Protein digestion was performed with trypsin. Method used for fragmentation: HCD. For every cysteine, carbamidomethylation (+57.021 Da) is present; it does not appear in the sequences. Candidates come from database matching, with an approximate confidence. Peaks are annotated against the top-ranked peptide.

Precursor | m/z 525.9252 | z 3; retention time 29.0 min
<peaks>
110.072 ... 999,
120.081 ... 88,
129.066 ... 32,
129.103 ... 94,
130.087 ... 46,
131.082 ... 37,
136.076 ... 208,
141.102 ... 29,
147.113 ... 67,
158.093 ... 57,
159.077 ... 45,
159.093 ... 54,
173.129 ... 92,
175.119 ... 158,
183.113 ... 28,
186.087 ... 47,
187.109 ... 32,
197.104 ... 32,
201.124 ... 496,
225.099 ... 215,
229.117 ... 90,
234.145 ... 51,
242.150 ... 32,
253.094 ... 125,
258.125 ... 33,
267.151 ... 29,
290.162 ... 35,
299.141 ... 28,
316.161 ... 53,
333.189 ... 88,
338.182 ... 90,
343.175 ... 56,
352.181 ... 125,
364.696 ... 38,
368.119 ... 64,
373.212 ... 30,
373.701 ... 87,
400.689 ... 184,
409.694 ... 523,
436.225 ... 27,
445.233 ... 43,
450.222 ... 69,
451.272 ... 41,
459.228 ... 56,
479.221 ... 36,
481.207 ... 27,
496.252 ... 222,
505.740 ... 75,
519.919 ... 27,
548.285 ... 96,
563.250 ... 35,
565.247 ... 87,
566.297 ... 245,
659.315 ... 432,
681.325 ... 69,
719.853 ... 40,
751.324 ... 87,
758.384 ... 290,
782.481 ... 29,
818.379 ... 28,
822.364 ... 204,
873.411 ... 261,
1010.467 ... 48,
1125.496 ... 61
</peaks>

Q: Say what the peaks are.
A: immonium H (110.072), int. SA-CO (131.082), immonium Y (136.076), y1-NH3 (158.093), int. SA (159.077), int. SL-CO (173.129), y1 (175.119), int. SL-H2O (183.113), a2 (197.104), int. SL (201.124), b2 (225.099), int. ID (229.117), int. DH (253.094), y3-NH3 (316.161), y3 (333.189), b3 (338.182), b6-H2O^2 (343.175), b6^2 (352.181), int. DHD (368.119), b7-H2O^2 (400.689), b7^2 (409.694), b8-H2O^2 (450.222), b4 (451.272), b8^2 (459.228), y4-NH3 (479.221), int. IDHD (481.207), y4 (496.252), y8^2 (505.740), p-H2O^3 (519.919), b5-H2O (548.285), y9^2 (563.250), b5 (566.297), y5 (659.315), y12^2 (719.853), y6 (758.384), b7 (818.379), y7 (873.411), y8 (1010.467), y9 (1125.496)

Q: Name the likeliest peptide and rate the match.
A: HSLIDHDVYYSAR, high, 99%